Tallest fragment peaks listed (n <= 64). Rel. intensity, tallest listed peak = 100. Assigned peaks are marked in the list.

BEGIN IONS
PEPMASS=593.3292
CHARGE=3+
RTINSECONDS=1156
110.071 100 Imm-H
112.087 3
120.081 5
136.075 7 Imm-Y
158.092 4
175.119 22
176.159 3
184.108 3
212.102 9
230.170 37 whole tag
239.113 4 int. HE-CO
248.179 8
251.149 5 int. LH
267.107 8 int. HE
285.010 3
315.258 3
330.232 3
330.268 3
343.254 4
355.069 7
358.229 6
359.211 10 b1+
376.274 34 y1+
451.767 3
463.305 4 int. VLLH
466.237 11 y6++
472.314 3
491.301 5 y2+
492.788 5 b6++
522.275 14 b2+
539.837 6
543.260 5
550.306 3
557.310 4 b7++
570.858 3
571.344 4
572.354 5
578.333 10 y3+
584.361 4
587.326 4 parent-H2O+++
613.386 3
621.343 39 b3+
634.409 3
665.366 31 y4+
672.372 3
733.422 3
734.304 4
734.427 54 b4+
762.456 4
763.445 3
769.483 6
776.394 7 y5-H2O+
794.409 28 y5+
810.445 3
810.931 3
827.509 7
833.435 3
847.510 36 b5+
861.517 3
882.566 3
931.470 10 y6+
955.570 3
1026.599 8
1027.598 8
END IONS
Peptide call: [TMT6plex]-EYVLLHESSDK[TMT6plex], probability 0.99
Modified residues: a TMT 6/10/11-plex tag on the N-terminus and a TMT 6/10/11-plex tag on K11
Molecular formula: C74[13C]8H130N16[15N]2O25
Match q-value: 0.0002
Organism: Gallus gallus
Observed mass: 1776.966 Da
Order taken from the database: none

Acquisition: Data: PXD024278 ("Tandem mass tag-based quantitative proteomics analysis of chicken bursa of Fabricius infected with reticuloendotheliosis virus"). Organism(s): Gallus gallus. Proteins were digested with trypsin. Setup: Q Exactive Plus, HCD.